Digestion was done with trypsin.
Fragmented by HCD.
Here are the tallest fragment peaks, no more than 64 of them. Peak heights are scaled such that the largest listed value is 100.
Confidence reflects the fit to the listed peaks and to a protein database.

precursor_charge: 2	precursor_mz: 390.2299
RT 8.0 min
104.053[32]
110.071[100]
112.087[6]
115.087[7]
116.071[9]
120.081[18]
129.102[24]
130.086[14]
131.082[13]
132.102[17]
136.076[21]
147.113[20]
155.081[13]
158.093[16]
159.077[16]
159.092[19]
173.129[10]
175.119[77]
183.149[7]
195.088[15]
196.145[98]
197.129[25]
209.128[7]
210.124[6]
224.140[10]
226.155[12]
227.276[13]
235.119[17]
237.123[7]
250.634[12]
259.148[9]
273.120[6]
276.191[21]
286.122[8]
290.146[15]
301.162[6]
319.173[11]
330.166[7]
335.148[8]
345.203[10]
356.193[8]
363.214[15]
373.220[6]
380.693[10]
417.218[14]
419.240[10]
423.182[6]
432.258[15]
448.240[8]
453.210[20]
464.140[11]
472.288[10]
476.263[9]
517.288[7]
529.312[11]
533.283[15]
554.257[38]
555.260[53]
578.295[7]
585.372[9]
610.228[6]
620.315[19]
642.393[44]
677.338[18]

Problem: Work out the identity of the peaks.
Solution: 175.119 (y1); 373.220 (y3); 472.288 (y4); 585.372 (y5); 642.393 (y6); 195.088 (b2); 158.093 (y1-NH3); 356.193 (y3-NH3); 110.071 (Imm-H); 112.087 (Imm-R-NH3)

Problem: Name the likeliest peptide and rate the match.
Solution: HGIVPTR
How sure: 99%
Lower-ranked matches: none

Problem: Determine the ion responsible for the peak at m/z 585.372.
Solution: That's y5 at m/z 585.372, in other words the last 5 residues (IVPTR), charge 1+.

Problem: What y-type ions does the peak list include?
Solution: y1, y3, y4, y5 and y6.